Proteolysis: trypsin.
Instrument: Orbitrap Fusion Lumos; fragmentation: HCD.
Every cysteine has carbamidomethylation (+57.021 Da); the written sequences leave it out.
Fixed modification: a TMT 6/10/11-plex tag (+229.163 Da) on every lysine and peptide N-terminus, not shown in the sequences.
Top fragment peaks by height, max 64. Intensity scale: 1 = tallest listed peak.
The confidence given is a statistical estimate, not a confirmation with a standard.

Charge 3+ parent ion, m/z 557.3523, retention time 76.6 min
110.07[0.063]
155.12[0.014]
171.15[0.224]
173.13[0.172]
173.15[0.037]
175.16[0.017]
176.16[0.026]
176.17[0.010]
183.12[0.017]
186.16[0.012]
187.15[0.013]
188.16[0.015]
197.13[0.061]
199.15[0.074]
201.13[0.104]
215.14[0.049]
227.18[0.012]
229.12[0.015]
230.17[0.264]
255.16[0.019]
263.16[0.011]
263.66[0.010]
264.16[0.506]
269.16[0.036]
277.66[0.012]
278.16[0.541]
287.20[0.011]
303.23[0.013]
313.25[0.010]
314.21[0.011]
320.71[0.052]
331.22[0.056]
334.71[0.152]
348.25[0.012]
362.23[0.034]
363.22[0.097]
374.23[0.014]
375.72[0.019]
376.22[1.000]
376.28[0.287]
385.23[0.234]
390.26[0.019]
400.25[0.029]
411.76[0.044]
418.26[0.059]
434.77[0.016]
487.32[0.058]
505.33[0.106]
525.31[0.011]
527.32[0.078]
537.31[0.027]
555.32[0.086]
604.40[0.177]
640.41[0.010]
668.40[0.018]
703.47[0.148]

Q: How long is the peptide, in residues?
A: The peptide is 11 residues long.

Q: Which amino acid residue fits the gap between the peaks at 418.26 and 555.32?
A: The gap equals 137.06 and corresponds to histidine (H), which has a residue mass of 137.06.

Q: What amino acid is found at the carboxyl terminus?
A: K, that is, lysine.

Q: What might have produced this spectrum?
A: TSHITVVVVEK (confident)

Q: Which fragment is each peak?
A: y(1)+ = 376.28; y(2)+ = 505.33; y(3)+ = 604.40; y(4)+ = 703.47; b(1)+ = 331.22; b(2)+ = 418.26; b(3)+ = 555.32; b(3)++ = 278.16; b(4)+ = 668.40; b(4)++ = 334.71; b(5)++ = 385.23; b(6)++ = 434.77; y(2)-H2O+ = 487.32; b(2)-H2O+ = 400.25; b(3)-H2O+ = 537.31; b(3)-H2O++ = 269.16; b(5)-H2O++ = 376.22; a(1)+ = 303.23; a(2)+ = 390.26; a(3)+ = 527.32; a(4)+ = 640.41; internal VV-CO = 171.15; internal TV-CO = 173.13; internal TV-H2O = 183.12; internal IT-CO = 187.15; internal IT-H2O = 197.13; internal VV = 199.15; internal TV = 201.13; internal IT = 215.14; internal VE = 229.12; internal ITV = 314.21; imm H = 110.07; intact tag = 230.17

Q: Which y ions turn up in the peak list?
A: y1, y2, y3 and y4.

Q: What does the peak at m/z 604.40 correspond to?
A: m/z 604.40 represents y(3)+, namely the last 3 residues (VEK), charge 1+.

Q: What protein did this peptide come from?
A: Large ribosomal subunit protein uL22 (rplV, B8G1X1), residues 101 to 111.